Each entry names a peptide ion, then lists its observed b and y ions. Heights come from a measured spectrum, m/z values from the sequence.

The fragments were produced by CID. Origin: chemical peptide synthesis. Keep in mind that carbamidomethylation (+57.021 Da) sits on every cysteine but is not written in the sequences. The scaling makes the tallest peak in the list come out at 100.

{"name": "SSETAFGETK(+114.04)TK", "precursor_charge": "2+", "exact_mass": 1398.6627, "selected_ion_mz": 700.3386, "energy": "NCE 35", "mass_to_charge": [248.160, 304.114, 389.209, 405.162, 462.743, 476.199, 490.298, 548.785, 576.762, 591.346, 613.307, 623.267, 656.823, 680.289, 720.389, 777.410, 809.331, 910.379, 924.479, 995.516, 1096.563, 1152.517, 1225.606, 1253.564], "intensity": [4, 2, 2, 8, 3, 13, 12, 8, 1, 29, 12, 15, 4, 1, 12, 100, 6, 4, 88, 28, 14, 6, 2, 8], "ion": ["y2", "b3", "y6^2+", "b4", "y7^2+", "b5", "y3", "y9^2+", "b10^2+", "y4", "y10^2+", "b6", "y11^2+", "b7", "y5", "y6", "b8", "b9", "y7", "y8", "y9", "b10", "y10", "b11"]}

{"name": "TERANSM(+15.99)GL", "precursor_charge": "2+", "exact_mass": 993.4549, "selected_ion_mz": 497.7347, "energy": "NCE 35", "mass_to_charge": [189.123, 231.098, 336.159, 382.690, 387.199, 403.677, 423.191, 432.187, 458.236, 537.234, 572.279, 608.271, 659.311, 764.372, 806.346, 863.368], "intensity": [27, 10, 17, 2, 19, 20, 100, 36, 14, 8, 45, 9, 19, 26, 61, 14], "ion": ["y2", "b2", "y3", "y7^2+", "b3", "b7^2+", "y4", "b8^2+", "b4", "y5", "b5", "y6", "b6", "y7", "b7", "b8"]}

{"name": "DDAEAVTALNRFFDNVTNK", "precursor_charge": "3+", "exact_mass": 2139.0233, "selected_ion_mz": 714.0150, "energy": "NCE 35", "mass_to_charge": [231.061, 302.098, 362.203, 431.141, 502.178, 570.793, 575.315, 578.783, 601.246, 627.815, 652.318, 684.357, 690.342, 702.294, 719.875, 770.399, 773.331, 783.365, 819.934, 837.410, 840.387, 855.452, 886.415, 889.921, 919.973, 940.445, 955.492, 984.479, 997.466, 1000.458, 1156.559], "intensity": [5, 6, 2, 11, 15, 6, 6, 22, 21, 18, 6, 27, 7, 13, 1, 99, 6, 2, 78, 14, 2, 100, 5, 4, 45, 3, 53, 8, 1, 1, 2], "ion": ["b2", "b3", "y3", "b4", "b5", "y9^2+", "y5", "b11^2+", "b6", "y10^2+", "b12^2+", "y11^2+", "y6", "b7", "y12^2+", "y13^2+", "b8", "b14^2+", "y14^2+", "y7", "b15^2+", "y15^2+", "b9", "b16^2+", "y16^2+", "b17^2+", "y17^2+", "y8", "b18^2+", "b10", "b11"]}

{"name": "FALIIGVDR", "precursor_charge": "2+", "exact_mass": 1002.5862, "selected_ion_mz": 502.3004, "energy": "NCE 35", "mass_to_charge": [175.119, 219.113, 290.146, 332.197, 336.706, 389.214, 393.248, 428.766, 445.281, 446.236, 558.365, 559.320, 615.386, 672.404, 714.455, 785.488, 829.482, 856.525], "intensity": [5, 15, 6, 27, 1, 18, 12, 3, 48, 89, 46, 100, 9, 30, 15, 29, 3, 2], "ion": ["y1", "b2", "y2", "b3", "y6^2+", "y3", "y7^2+", "y8^2+", "b4", "y4", "b5", "y5", "b6", "y6", "b7", "y7", "b8", "y8"]}

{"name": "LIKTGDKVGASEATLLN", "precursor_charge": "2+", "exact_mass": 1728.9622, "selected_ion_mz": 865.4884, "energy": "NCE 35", "mass_to_charge": [355.270, 359.229, 456.318, 460.277, 513.340, 531.314, 535.814, 600.335, 628.366, 635.854, 637.833, 660.356, 686.378, 688.357, 742.920, 747.388, 752.404, 756.461, 799.462, 808.946, 818.425, 855.530, 875.447, 912.551, 974.515, 983.588, 1070.620, 1102.610, 1199.663, 1270.700, 1274.659, 1371.748, 1375.706, 1484.832], "intensity": [2, 1, 3, 2, 1, 2, 2, 1, 9, 3, 3, 2, 20, 1, 50, 3, 18, 7, 100, 6, 3, 5, 1, 4, 2, 10, 5, 8, 6, 7, 4, 9, 6, 3], "ion": ["b3", "y3", "b4", "y4", "b5", "y5", "b11^2+", "b12^2+", "b6", "b13^2+", "y13^2+", "y6", "b14^2+", "y14^2+", "b15^2+", "y7", "y15^2+", "b7", "b16^2+", "y16^2+", "y8", "b8", "y9", "b9", "y10", "b10", "b11", "y11", "b12", "b13", "y13", "b14", "y14", "b15"]}

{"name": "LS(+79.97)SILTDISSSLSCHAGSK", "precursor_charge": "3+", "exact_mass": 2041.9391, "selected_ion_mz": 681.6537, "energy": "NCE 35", "mass_to_charge": [617.298, 725.336, 781.878, 838.420, 881.936, 965.435], "intensity": [25, 100, 75, 25, 75, 25], "ion": ["y12^2+", "y14^2+", "y15^2+", "y16^2+", "y17^2+", "y18^2+"]}

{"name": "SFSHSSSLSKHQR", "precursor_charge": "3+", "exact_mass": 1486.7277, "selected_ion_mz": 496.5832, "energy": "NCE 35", "mass_to_charge": [175.119, 220.622, 235.108, 284.669, 303.178, 322.140, 328.185, 360.651, 417.193, 428.243, 440.236, 459.199, 460.709, 471.759, 515.275, 524.757, 546.231, 568.331, 583.805, 627.321, 655.363, 657.315, 700.855, 720.295, 833.379, 920.411, 942.512, 1029.544, 1048.506], "intensity": [3, 17, 10, 3, 9, 2, 4, 1, 6, 1, 29, 4, 14, 7, 32, 1, 3, 5, 32, 100, 6, 5, 4, 2, 4, 3, 2, 2, 4], "ion": ["y1", "y3^2+", "b2", "y4^2+", "y2", "b3", "y5^2+", "b7^2+", "b8^2+", "y7^2+", "y3", "b4", "b9^2+", "y8^2+", "y9^2+", "b10^2+", "b5", "y4", "y10^2+", "y11^2+", "y5", "b12^2+", "y12^2+", "b7", "b8", "b9", "y8", "y9", "b10"]}

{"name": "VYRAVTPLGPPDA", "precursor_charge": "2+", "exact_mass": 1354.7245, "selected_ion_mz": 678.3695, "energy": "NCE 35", "mass_to_charge": [263.139, 302.135, 399.187, 419.240, 456.209, 479.279, 490.277, 527.806, 547.304, 569.293, 576.332, 589.346, 628.835, 633.846, 666.346, 690.393, 767.393, 787.446, 866.462, 900.530, 937.499, 957.552, 1054.604, 1093.600], "intensity": [1, 8, 47, 12, 35, 1, 5, 11, 4, 4, 10, 100, 4, 33, 93, 90, 83, 2, 3, 60, 14, 61, 4, 7], "ion": ["b2", "y3", "y4", "b3", "y5", "b9^2+", "b4", "b10^2+", "y11^2+", "y6", "b11^2+", "b5", "y12^2+", "b12^2+", "y7", "b6", "y8", "b7", "y9", "b8", "y10", "b9", "b10", "y11"]}